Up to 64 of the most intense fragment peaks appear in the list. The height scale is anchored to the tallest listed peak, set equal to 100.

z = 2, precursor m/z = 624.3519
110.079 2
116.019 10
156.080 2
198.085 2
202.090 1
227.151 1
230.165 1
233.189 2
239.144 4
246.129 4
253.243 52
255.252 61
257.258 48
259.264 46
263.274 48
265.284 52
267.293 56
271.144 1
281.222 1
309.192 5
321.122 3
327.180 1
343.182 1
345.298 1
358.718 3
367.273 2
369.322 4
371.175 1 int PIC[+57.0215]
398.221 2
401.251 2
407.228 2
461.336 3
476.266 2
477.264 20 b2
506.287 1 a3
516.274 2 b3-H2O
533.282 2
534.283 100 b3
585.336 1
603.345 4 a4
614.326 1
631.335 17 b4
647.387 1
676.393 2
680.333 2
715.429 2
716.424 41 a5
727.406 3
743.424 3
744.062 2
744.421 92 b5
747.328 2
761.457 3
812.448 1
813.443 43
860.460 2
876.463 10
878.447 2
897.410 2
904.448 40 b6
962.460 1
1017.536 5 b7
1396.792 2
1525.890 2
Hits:
1. [+304.2071]-GDGPIC[+57.0215]LVL	0.98
Theoretical neutral mass: 1246.6916 Da
Cleavages seen: 6 of 8
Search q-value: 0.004
Neutral mass: 1246.689 Da

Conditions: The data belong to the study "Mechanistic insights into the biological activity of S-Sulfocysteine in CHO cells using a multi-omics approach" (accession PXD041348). Sample from Cricetulus griseus. Protease: trypsin. MS/MS acquired on timsTOF Pro.